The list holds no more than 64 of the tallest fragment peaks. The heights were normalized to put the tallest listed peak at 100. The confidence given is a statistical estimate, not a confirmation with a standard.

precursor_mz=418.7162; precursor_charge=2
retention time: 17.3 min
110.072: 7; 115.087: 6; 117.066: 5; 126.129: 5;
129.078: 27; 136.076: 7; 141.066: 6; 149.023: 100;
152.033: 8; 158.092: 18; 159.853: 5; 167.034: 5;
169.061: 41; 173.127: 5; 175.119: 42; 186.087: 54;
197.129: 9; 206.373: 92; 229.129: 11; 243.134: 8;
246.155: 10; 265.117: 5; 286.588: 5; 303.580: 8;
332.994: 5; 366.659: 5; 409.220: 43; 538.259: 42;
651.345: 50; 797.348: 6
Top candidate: GQLEYAR
P(correct): 99%
Calculated mass: 835.4188 Da | Share of listed intensity explained: 51% | Backbone bonds with an ion: 5 of 6 | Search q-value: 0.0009 | From protein: Aspartate carbamoyltransferase catalytic subunit (pyrB, Q8U373) | Precursor neutral mass: 835.418 Da | Stretches of unproven order: G1-Q2
Ions assigned: immonium Y (136.076), a2+ (158.092), b2-NH3+ (169.061), y1+ (175.119), b2+ (186.087), y2-NH3+ (229.129), internal LE (243.134), y2+ (246.155), y3+ (409.220), y4+ (538.259), y5+ (651.345)

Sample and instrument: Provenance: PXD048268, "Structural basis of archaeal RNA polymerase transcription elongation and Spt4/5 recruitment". The sample was taken from Pyrococcus furiosus. The sample: material: His-tag affinity eluate from cell lysate; genotype: His-tagged rpoD (RNA polymerase subunit D); treatment: pulldown bait: His-tagged RNA polymerase; time: 12 hours growth; medium: half-strength SME with yeast extract, peptone, pyruvate; setting: 95 °C, anaerobic. Digestion protease: trypsin. Measured on Q Exactive HF.